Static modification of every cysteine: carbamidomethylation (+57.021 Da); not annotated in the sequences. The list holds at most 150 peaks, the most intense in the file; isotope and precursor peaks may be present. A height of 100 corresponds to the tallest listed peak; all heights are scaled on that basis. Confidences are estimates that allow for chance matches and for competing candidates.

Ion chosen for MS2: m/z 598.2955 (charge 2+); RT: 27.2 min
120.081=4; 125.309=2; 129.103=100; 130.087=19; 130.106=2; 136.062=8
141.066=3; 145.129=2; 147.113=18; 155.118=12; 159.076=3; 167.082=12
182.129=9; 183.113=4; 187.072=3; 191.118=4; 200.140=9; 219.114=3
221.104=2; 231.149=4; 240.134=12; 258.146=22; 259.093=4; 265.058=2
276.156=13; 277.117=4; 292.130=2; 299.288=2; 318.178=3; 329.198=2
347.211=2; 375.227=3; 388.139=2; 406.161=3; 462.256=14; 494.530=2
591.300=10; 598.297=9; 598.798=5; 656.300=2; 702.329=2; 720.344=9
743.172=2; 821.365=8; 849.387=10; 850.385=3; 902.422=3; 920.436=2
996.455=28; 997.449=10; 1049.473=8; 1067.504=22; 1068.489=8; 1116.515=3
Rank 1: KAFEEESVEK
Est. probability: 0.99
Elemental formula: C52H82N12O20 | Theoretical neutral mass: 1194.5768 Da | Matched intensity: 79% | Bond coverage: 9 of 9 | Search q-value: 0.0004 | Neutral mass: 1194.576 Da | Residues the ladder does not order: none
Peak labels:
* 120.081 = F immonium
* 129.103 = y1-H2O
* 130.087 = y1-NH3
* 130.106 = y1-H2O M+1
* 147.113 = y1
* 182.129 = b2-H2O
* 183.113 = b2-NH3
* 191.118 = int AF-CO
* 200.140 = b2
* 219.114 = int AF
* 258.146 = y2-H2O
* 259.093 = int EE
* 276.156 = y2
* 277.117 = int FE
* 329.198 = b3-H2O
* 347.211 = b3
* 375.227 = y3
* 388.139 = int EEE
* 406.161 = int FEE
* 462.256 = y4
* 591.300 = y5
* 598.297 = p²⁺
* 598.798 = p²⁺ M+1
* 702.329 = y6-H2O
* 720.344 = y6
* 821.365 = b7
* 849.387 = y7
* 850.385 = y7 M+1
* 902.422 = b8-H2O
* 920.436 = b8
* 996.455 = y8
* 1049.473 = b9
* 1067.504 = y9

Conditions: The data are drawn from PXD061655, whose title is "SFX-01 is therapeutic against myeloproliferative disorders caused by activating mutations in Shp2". In terms of species, the sample is from Mus musculus. Recorded for this sample: material: CD11b+ myeloid bone marrow cells; genotype: Ptpn11 D61G heterozygous; time: 2 h; medium: serum-free medium; extract: TiO2-enriched phosphopeptides. Enzyme used for proteolysis: trypsin. Instrument of acquisition: Q Exactive.